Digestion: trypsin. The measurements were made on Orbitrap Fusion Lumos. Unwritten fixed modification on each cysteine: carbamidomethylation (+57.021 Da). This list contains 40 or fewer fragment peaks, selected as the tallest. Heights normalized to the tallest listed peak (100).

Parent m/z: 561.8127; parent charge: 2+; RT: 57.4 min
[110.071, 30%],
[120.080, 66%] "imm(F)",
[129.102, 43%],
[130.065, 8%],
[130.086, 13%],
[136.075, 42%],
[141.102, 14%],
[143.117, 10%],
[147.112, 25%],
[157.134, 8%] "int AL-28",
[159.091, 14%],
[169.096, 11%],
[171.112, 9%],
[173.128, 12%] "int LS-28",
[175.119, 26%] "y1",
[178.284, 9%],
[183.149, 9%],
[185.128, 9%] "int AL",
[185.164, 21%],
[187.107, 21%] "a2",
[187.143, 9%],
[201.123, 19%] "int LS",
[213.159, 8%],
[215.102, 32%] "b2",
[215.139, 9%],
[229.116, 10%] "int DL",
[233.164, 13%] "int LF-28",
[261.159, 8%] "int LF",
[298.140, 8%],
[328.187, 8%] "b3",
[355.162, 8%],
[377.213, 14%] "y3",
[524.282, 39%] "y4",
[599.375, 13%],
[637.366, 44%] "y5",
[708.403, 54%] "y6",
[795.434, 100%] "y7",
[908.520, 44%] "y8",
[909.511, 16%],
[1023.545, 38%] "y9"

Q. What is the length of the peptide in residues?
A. The peptide has 10 residues.

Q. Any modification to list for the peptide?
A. None to report.

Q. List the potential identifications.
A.
#1 VDLSALFTTR | 99%